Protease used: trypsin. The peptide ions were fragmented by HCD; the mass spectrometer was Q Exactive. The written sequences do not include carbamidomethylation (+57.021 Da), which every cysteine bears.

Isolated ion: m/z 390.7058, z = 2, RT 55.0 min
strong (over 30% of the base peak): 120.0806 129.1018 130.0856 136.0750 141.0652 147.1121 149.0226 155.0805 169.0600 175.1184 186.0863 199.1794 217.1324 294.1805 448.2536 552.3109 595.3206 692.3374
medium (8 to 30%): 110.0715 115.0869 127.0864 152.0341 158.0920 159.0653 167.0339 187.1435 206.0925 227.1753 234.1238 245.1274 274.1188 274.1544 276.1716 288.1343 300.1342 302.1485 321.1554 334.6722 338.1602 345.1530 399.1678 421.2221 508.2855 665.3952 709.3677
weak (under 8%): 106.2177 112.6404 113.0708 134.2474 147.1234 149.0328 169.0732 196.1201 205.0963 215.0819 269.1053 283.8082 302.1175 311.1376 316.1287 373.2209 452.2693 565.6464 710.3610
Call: ANFGPFK
Posterior probability: 0.98
Formula: C38H53N9O9
Theoretical neutral mass: 779.3966 Da
Intensity explained: 57%
Cleavages seen: 5 of 6
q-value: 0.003
Neutral mass: 779.397 Da
Residues whose order the peaks leave open: G4-P5
Identified fragments: F immonium 120.0806; int(GP-CO) 127.0864; y1-H2O 129.1018; y1-NH3 130.0856; y1 147.1121; int(GP) 155.0805; a2 158.0920; b2-NH3 169.0600; b2 186.0863; int(FG) 205.0963; int(PF-CO) 217.1324; int(PF) 245.1274; y2-H2O 276.1716; y2 294.1805; int(FGP) 302.1485; b3-NH3 316.1287; y3-H2O 373.2209; y4 448.2536; y5 595.3206; y6-NH3 692.3374; y6 709.3677